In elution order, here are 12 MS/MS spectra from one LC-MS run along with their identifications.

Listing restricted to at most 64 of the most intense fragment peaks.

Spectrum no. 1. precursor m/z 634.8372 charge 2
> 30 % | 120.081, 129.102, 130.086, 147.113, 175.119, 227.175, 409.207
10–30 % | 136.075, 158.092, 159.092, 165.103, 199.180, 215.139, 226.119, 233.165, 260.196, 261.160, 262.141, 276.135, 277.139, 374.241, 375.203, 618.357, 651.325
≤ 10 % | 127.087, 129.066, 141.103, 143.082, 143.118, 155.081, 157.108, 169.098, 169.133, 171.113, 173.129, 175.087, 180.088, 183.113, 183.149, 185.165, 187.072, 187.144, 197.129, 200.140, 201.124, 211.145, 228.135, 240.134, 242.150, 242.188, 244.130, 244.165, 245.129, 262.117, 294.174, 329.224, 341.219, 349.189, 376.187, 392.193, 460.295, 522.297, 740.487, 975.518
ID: HRIEDALSATR - 90%
PTMs: none
Intensity explained: 18%
Cleavages seen: 3 of 10
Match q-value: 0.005
From protein: Chaperonin GroEL (groEL, R4YZL1)
Residues the ladder does not order: H1-R2, I3-D5, A6-T10
Identified fragments:
mz,ion
157.108,y1-H2O
158.092,y1-NH3
175.119,y1
277.139,b2-NH3
618.357,y6
651.325,b5
975.518,y9

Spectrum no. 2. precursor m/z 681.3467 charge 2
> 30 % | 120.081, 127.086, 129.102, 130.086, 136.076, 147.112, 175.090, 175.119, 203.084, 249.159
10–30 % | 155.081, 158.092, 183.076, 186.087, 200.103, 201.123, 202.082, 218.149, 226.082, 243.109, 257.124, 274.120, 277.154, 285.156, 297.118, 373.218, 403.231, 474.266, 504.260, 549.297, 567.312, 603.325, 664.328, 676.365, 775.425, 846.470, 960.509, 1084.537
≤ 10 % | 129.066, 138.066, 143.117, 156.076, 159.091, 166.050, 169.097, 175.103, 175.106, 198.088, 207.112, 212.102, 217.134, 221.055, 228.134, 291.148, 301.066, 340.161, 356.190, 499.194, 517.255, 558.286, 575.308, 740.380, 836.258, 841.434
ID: AMAQNAVTTANAAK - 99%
PTMs: none
Intensity explained: 36%
Cleavages seen: 11 of 13
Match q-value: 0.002
From protein: Lipoprotein (CRU78_02205, A0A6A7RPC4)
Residues the ladder does not order: A1-M2, N11-A12
Identified fragments:
mz,ion
129.102,y1-H2O
130.086,y1-NH3
147.112,y1
175.090,a2
201.123,y2-NH3
203.084,b2
218.149,y2
257.124,int(ANA)
274.120,b3
285.156,int(NAV)
403.231,y4
474.266,y5
499.194,b5-NH3
558.286,y6-NH3
575.308,y6
676.365,y7
775.425,y8
846.470,y9
960.509,y10

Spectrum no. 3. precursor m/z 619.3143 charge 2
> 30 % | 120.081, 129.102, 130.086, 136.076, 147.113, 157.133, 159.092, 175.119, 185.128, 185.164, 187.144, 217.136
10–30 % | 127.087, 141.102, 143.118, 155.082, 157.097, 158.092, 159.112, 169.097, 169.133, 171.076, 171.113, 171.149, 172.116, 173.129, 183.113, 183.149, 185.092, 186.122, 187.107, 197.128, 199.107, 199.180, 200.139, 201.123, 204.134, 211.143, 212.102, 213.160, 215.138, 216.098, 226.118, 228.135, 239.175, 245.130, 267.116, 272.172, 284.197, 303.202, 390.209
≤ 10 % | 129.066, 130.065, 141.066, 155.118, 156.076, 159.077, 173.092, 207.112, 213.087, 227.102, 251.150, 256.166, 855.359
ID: IAVVC[Carbamidomethyl]GYGDVGK - 99%
PTMs: carbamidomethylation on C5
Intensity explained: 35%
Cleavages seen: 6 of 11
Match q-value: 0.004
Residues the ladder does not order: I1-A2, C5-D9
Identified fragments:
mz,ion
129.102,y1-H2O
130.086,y1-NH3
136.076,imm Y
147.113,y1
157.133,a2
185.128,b2
186.122,y2-H2O
187.107,y2-NH3
204.134,y2
284.197,b3
303.202,y3
855.359,y8

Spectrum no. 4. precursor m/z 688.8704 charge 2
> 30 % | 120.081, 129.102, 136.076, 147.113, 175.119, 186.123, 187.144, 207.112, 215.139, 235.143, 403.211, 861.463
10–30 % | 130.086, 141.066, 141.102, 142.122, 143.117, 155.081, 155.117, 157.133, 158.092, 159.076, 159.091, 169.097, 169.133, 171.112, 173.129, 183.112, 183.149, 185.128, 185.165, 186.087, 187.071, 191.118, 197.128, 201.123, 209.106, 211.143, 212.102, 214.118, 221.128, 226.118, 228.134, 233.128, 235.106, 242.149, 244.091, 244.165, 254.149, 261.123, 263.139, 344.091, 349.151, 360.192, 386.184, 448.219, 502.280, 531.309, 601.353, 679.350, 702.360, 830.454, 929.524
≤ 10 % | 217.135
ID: SFNVVALDRPMK - 99%
PTMs: none
Intensity explained: 28%
Cleavages seen: 6 of 11
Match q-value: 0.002
Residues the ladder does not order: S1-F2, A6-D8, R9-M11
Identified fragments:
mz,ion
120.081,imm F
129.102,y1-H2O
130.086,y1-NH3
147.113,y1
207.112,a2
235.106,b2
261.123,y2-NH3
349.151,b3
448.219,b4
531.309,y4
830.454,y7
929.524,y8

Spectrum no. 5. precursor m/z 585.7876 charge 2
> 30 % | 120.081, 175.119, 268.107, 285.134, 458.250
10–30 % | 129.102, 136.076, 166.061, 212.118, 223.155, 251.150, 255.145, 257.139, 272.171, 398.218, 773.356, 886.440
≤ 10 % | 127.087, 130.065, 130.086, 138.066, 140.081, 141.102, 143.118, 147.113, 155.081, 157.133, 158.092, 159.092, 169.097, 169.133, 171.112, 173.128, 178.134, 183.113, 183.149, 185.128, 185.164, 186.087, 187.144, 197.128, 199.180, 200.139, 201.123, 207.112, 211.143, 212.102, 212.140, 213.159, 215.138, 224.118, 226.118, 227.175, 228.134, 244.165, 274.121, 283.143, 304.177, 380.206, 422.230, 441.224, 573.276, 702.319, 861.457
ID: FHLAEDWPR - 99%
PTMs: none
Intensity explained: 58%
Cleavages seen: 7 of 8
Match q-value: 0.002
Residues the ladder does not order: F1-H2
Identified fragments:
mz,ion
120.081,imm F
157.133,int(LA-CO)
158.092,y1-NH3
159.092,imm W
175.119,y1
185.128,int(LA)
223.155,int(HL-CO)
251.150,int(HL)
255.145,y2-NH3
257.139,a2
272.171,y2
285.134,b2
380.206,b3-H2O
398.218,b3
441.224,y3-NH3
458.250,y3
573.276,y4
702.319,y5
773.356,y6
886.440,y7

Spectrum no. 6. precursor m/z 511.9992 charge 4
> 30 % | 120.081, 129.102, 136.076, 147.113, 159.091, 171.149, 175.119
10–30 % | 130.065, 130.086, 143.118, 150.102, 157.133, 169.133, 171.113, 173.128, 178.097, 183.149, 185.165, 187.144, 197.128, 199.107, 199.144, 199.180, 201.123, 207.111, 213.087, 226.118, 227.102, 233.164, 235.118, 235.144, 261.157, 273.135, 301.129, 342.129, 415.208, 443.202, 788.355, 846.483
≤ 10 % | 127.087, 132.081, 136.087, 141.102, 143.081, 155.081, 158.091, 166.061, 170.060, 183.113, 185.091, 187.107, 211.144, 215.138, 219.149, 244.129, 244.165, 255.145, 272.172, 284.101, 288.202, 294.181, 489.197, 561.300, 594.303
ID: VVAAYHPEFDKPDEWNK - 90%
PTMs: none
Intensity explained: 47%
Cleavages seen: 4 of 16
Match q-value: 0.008
From protein: Acetoacetyl-CoA reductase (phbB, A0ABX1U2S9)
Residues the ladder does not order: A3-K11, P12-W15
Identified fragments:
mz,ion
120.081,imm F
129.102,y1-H2O
130.086,y1-NH3
136.076,imm Y
147.113,y1
159.091,imm W
171.149,a2
199.144,b2
244.129,y2-NH3
261.157,y2
342.129,int(PDE)
443.202,int(AAYH)
489.197,int(PEFD)
788.355,y6

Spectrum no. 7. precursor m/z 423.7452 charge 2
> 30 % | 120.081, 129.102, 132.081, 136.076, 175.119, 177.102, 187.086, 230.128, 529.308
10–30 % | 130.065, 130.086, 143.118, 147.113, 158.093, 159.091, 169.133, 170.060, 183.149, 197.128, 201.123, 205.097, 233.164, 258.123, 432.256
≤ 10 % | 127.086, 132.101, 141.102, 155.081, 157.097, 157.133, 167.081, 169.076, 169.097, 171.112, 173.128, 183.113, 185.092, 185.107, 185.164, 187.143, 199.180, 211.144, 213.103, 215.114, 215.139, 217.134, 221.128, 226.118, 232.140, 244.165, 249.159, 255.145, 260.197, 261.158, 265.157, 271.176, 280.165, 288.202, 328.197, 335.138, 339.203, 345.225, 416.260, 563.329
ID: GFLPSIGR - 99%
PTMs: none
Intensity explained: 53%
Cleavages seen: 6 of 7
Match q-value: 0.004
From protein: Biotin carboxylase (accC, A0ABX1TTV2)
Residues the ladder does not order: G1-F2
Identified fragments:
mz,ion
120.081,imm F
143.118,int(IG-CO)
157.097,int(PS-CO)
158.093,y1-NH3
167.081,int(PS-H2O)
171.112,int(IG)
173.128,int(SI-CO)
175.119,y1
177.102,a2
183.113,int(SI-H2O)
183.149,int(LP-CO)
185.092,int(PS)
187.086,b2-H2O
201.123,int(SI)
205.097,b2
211.144,int(LP)
215.114,y2-NH3
232.140,y2
233.164,int(FL-CO)
261.158,int(FL)
265.157,y5^2+
328.197,y3-NH3
345.225,y3
432.256,y4
529.308,y5

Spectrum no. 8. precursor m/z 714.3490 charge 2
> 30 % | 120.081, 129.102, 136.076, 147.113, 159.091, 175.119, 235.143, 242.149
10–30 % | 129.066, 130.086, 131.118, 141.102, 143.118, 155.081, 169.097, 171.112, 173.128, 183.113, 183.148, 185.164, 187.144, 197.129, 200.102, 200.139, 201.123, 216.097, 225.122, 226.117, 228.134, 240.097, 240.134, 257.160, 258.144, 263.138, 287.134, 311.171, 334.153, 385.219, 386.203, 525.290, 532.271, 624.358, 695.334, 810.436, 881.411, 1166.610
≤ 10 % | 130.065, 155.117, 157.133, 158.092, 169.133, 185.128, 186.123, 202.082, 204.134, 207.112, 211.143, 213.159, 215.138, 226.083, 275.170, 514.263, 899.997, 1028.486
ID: LSQAFWYEQQK - 99%
PTMs: none
Intensity explained: 45%
Cleavages seen: 7 of 10
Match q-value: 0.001
From protein: Fumarate reductase flavoprotein subunit (ACCUM_1531, A0A5S4EIZ8)
Residues the ladder does not order: L1-S2, Q3-A4, E8-Q9
Identified fragments:
mz,ion
120.081,imm F
129.102,y1-H2O
130.086,y1-NH3
136.076,imm Y
147.113,y1
159.091,imm W
173.128,a2
183.113,b2-H2O
201.123,b2
257.160,y2-H2O
258.144,y2-NH3
275.170,y2
287.134,int(SQA)
311.171,b3-H2O
385.219,y3-H2O
386.203,y3-NH3
514.263,y4-H2O
532.271,y4
695.334,y5
881.411,y6
1028.486,y7

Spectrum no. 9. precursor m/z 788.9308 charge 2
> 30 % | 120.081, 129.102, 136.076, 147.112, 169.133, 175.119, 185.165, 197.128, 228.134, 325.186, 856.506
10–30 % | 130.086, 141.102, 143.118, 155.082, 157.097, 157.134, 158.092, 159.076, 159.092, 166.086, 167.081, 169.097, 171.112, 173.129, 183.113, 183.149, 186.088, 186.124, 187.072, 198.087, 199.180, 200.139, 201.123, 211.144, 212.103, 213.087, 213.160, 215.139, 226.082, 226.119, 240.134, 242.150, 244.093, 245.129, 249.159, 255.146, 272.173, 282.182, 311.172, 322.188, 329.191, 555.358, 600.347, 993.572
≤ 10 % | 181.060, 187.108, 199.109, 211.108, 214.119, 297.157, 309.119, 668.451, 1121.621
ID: VLGGEGAHGMLILGPR - 99%
PTMs: none
Intensity explained: 28%
Cleavages seen: 9 of 15
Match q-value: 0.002
Residues the ladder does not order: V1-L2, G3-E5, G6-A7, G9-M10
Identified fragments:
mz,ion
158.092,y1-NH3
175.119,y1
185.165,a2
213.160,b2
226.082,int(GGE-H2O)
228.134,int(LGG)
244.093,int(GGE)
255.146,y2-NH3
272.173,y2
329.191,y3
555.358,y5
668.451,y6
856.506,y8
993.572,y9
1121.621,y11

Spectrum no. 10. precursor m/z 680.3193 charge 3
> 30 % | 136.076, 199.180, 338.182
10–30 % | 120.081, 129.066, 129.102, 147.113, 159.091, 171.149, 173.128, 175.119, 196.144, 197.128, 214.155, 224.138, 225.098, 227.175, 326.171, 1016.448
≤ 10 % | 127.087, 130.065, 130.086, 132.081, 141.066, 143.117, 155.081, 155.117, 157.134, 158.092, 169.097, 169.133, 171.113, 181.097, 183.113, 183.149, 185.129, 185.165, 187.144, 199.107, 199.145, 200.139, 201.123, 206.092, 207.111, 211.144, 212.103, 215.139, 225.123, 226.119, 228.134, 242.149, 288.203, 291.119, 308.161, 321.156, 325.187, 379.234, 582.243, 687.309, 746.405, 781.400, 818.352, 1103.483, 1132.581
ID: QLTVWGNHSPTMYADYR - 90%
PTMs: none
Intensity explained: 55%
Cleavages seen: 7 of 16
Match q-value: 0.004
Residues the ladder does not order: Q1-L2, T3-H8, P10-T11, Y13-D15
Identified fragments:
mz,ion
136.076,imm Y
158.092,y1-NH3
159.091,imm W
171.113,int(PT-CO)
173.128,int(TV-CO)
175.119,y1
181.097,int(PT-H2O)
183.113,int(TV-H2O)
187.144,int(LT-CO)
197.128,int(LT-H2O)
199.107,int(PT)
201.123,int(TV)
214.155,a2
215.139,int(LT)
224.138,b2-H2O
225.098,int(HS)
225.123,b2-NH3
242.149,b2
321.156,y2-NH3
325.187,b3-H2O
326.171,b3-NH3
338.182,y2
687.309,y5
781.400,b7-H2O
818.352,y6
1016.448,y8
1103.483,y9

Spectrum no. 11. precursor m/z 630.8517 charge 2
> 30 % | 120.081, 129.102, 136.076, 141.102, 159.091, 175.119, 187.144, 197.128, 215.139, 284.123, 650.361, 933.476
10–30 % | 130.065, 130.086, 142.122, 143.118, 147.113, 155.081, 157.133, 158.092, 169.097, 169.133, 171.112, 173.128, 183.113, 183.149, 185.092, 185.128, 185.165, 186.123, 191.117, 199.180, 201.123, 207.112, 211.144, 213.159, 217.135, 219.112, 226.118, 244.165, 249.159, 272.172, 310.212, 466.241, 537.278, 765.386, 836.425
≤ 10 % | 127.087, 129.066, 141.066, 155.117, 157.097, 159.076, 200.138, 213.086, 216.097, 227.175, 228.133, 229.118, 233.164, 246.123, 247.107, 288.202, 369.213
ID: LTIPADLAYGAR - 99%
PTMs: none
Intensity explained: 36%
Cleavages seen: 8 of 11
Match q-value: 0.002
Residues the ladder does not order: L1-T2, Y9-A11
Identified fragments:
mz,ion
136.076,imm Y
158.092,y1-NH3
175.119,y1
187.144,a2
197.128,b2-H2O
215.139,b2
284.123,int(PAD)
310.212,b3-H2O
466.241,y4
537.278,y5
650.361,y6
765.386,y7
836.425,y8
933.476,y9

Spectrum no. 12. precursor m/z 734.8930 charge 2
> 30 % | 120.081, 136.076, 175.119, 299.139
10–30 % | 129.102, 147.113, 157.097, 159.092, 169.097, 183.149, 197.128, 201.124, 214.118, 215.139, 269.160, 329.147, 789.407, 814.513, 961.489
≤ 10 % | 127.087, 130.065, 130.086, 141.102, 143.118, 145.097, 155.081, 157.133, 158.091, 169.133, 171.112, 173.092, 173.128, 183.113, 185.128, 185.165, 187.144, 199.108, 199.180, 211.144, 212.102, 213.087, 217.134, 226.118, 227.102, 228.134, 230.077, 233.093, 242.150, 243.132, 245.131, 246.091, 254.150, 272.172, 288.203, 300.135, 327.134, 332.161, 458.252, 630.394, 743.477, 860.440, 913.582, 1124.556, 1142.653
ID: YYNDVAIQTILR - 99%
PTMs: none
Intensity explained: 34%
Cleavages seen: 7 of 11
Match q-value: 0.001
Residues the ladder does not order: N3-D4, Q8-I10
Identified fragments:
mz,ion
136.076,imm Y
158.091,y1-NH3
175.119,y1
288.203,y2
299.139,a2
327.134,b2
329.147,int(NDV)
630.394,y5
743.477,y6
814.513,y7
913.582,y8
1142.653,y10

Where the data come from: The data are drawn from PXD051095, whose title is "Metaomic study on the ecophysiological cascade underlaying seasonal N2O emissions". Bead-beating in TEAB/NaDOC/B-PER, TCA precipitation, urea, DTT/IAA, trypsin digestion, HLB SPE; nanoLC C18 150-min gradient on Q Exactive Plus, DDA top10 HCD. Conditions of this sample: organism: wastewater treatment plant microbial community; extract: total protein, tryptic peptides. Proteins were digested with trypsin. Measured on Q Exactive Plus (HCD).